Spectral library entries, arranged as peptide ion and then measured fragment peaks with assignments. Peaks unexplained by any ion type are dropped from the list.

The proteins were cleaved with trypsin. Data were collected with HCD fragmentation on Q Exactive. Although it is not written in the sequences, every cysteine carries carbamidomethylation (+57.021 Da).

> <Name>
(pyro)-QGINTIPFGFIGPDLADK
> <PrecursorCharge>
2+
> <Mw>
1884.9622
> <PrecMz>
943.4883
Mass | norm. int. | Annotation
198.087 | 41 | int. NT-H2O
215.139 | 19 | int. TI
216.098 | 35 | int. NT
228.134 | 28 | int. IN
254.150 | 34 | a3
262.139 | 19 | y2
282.145 | 21 | b3
333.178 | 20 | y3
368.192 | 17 | a4
396.188 | 62 | b4
446.262 | 19 | y4
449.219 | 36 | int. PFGF
479.225 | 999 | b5-H2O
497.235 | 426 | b5
562.301 | 51 | int. PFGFI
592.308 | 160 | b6-H2O
610.325 | 18 | b6
619.327 | 18 | int. PFGFIG
638.833 | 56 | y12++
658.342 | 63 | y6
715.362 | 218 | y7
828.447 | 70 | y8
975.517 | 26 | y9
1032.534 | 78 | y10
1179.602 | 26 | y11
1258.649 | 39 | y12-H2O
1276.657 | 917 | y12
1389.736 | 24 | y13
//
ID confidence: confident, 99%

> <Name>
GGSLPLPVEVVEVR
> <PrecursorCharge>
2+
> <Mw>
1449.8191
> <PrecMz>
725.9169
Mass | norm. int. | Annotation
169.133 | 50 | int. PV-CO
173.128 | 42 | int. SL-CO
174.086 | 23 | a3
175.119 | 59 | y1
183.149 | 211 | int. LP-CO
184.072 | 71 | b3-H2O
197.128 | 73 | int. PV
201.122 | 25 | int. SL
202.082 | 211 | b3
211.144 | 183 | int. LP
274.187 | 64 | y2
287.171 | 219 | a4
297.155 | 162 | b4-H2O
315.166 | 65 | b4
326.169 | 22 | int. PVE
384.223 | 33 | a5
394.208 | 61 | b5-H2O
403.227 | 20 | y3
412.219 | 53 | b5
425.237 | 23 | int. PVEV
463.769 | 383 | y8++
497.312 | 46 | a6
502.298 | 40 | y4
507.293 | 79 | b6-H2O
520.309 | 26 | y9++
525.303 | 54 | b6
568.837 | 115 | y10++
601.367 | 48 | y5
625.381 | 37 | y11++
730.407 | 106 | y6
829.475 | 31 | y7
926.530 | 896 | y8
1039.615 | 71 | y9
1136.666 | 999 | y10
//
ID confidence: confident, 99%

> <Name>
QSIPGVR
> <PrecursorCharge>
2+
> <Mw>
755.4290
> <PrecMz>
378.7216
Mass | norm. int. | Annotation
70.066 | 300 | imm P
72.082 | 166 | imm V
84.045 | 123 | imm Q-NH3
86.097 | 999 | imm L/I
101.071 | 106 | a1
112.087 | 26 | imm R-NH3
127.087 | 37 | int. PG-CO
155.081 | 29 | int. PG
158.092 | 36 | y1-NH3
175.119 | 166 | y1
183.112 | 40 | int. SI-H2O
198.087 | 142 | b2-H2O
199.071 | 28 | b2-NH3
201.123 | 36 | int. SI
214.634 | 354 | y4++
216.097 | 35 | b2
311.171 | 69 | b3-H2O
331.208 | 98 | y3
369.716 | 331 | p-H2O++
411.235 | 40 | y4-NH3
428.261 | 585 | y4
541.344 | 66 | y5
628.375 | 42 | y6
//
ID confidence: confident, 98%